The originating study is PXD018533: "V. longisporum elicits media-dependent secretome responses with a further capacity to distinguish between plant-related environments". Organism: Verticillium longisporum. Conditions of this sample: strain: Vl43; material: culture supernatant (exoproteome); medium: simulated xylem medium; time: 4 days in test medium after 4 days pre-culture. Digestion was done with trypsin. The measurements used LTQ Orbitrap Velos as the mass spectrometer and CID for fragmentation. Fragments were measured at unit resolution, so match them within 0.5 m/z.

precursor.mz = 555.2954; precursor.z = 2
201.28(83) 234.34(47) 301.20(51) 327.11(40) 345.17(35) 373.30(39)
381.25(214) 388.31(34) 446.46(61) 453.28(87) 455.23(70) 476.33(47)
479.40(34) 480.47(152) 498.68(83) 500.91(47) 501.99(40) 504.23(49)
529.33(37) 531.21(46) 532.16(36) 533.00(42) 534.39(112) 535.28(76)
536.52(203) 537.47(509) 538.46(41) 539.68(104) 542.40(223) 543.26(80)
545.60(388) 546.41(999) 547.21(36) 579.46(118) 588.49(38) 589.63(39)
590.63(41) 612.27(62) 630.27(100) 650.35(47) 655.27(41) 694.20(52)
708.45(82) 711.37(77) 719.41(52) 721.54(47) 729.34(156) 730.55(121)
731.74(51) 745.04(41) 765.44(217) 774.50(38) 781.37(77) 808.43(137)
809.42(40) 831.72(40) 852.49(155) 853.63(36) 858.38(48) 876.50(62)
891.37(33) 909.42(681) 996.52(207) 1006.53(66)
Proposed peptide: LSGSGEVVFSK
ID confidence: 0.99
Formula: C49H80N12O17
Calculated monoisotopic mass: 1108.5764 Da
Backbone bonds with an ion: 9 of 10
Precursor neutral mass: 1108.576 Da
Residues whose order the peaks leave open: S10-K11
Matched peaks: 546.41 (prec-18^2+), 909.42 (y9), 765.44 (y7), 381.25 (y3), 996.52 (y10), 729.34 (b8), 852.49 (y8), 480.47 (y4), 579.46 (y5), 630.27 (b7), 201.28 (b2), 498.68 (y10^2+), 708.45 (y6), 711.37 (b8-18), 876.50 (b9), 612.27 (b7-18), 858.38 (b9-18), 234.34 (y2), 531.21 (b6), 327.11 (b4-18), 853.63 (y8 isotope), 345.17 (b4)